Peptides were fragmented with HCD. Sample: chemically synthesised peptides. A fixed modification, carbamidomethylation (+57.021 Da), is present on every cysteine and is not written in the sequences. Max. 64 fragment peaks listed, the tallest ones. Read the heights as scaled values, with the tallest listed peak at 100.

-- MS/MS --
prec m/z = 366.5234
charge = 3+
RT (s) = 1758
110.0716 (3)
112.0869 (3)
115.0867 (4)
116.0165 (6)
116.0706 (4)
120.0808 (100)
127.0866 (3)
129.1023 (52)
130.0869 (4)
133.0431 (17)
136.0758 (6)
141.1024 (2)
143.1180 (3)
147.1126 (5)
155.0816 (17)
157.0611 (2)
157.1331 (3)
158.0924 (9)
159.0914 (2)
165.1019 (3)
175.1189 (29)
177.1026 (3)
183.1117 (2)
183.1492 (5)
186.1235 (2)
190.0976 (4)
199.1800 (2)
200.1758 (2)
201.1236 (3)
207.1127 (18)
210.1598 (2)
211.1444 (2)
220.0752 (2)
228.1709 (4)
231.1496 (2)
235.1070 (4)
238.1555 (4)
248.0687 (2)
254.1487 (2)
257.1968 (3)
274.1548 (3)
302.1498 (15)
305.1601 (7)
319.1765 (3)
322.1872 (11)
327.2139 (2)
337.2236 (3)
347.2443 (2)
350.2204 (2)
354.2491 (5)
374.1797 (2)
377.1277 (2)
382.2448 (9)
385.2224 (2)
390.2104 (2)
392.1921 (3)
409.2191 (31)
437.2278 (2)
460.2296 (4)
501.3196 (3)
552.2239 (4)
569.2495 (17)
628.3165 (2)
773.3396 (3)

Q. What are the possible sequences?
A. KVPGFCSFR
ID confidence: confident
Other candidates: n/a

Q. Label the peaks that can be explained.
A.
y1 175.1189
y2 322.1872
y3 409.2191
y4 569.2495
y6 773.3396
b2 228.1709
b4 382.2448
y1-17 158.0924
y2-17 305.1601
y3-17 392.1921
y4-17 552.2239
b2-18 210.1598
b2-17 211.1444
b4-17^2 183.1117
a2 200.1758
a4 354.2491
internal PG-28 127.0866
internal PG 155.0816
internal SF-28 207.1127
internal CS-28 220.0752
internal SF 235.1070
internal CS 248.0687
internal VPG 254.1487
internal PGF 302.1498
imm. R-17 112.0869
imm. F 120.0808
imm. C(cam) 133.0431

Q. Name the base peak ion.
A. The peak at m/z 120.0808 comes from imm. F, that is, the immonium ion of phenylalanine.

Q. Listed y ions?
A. y1, y2, y3, y4 and y6.

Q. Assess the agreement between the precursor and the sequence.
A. Calculation gives m/z 366.5235, hence an error of -0.4 ppm.